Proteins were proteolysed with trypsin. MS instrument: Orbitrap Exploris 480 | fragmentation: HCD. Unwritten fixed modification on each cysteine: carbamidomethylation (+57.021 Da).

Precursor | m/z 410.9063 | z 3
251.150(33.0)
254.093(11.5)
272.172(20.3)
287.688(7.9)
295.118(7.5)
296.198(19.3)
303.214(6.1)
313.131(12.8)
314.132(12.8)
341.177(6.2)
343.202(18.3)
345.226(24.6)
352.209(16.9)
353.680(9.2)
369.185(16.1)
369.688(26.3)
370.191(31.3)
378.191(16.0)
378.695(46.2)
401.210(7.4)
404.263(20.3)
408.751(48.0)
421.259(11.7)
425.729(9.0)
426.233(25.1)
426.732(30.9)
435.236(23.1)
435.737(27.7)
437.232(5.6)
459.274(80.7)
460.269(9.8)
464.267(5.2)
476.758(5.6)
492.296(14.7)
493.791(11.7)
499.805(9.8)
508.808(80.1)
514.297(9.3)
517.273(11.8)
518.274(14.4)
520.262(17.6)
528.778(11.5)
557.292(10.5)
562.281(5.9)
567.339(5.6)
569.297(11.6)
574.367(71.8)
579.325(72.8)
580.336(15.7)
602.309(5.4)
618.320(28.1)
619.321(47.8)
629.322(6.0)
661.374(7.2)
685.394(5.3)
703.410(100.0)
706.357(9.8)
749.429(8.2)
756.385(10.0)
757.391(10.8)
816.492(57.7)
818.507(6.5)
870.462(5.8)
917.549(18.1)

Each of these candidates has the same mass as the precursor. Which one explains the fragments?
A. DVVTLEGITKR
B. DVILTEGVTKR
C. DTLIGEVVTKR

Result: A, DVVTLEGITKR. Matching b and y ions: 11 for A, 3 for B and 3 for C.

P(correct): 99%
Interpreted peaks: 303.214 (y_2), 404.263 (y_3), 574.367 (y_5), 287.688 (y_5^2), 703.410 (y_6), 352.209 (y_6^2), 816.492 (y_7), 408.751 (y_7^2), 917.549 (y_8), 459.274 (y_8^2), 508.808 (y_9^2), 685.394 (y_6-H2O), 343.202 (y_6-H2O^2), 499.805 (y_9-H2O^2)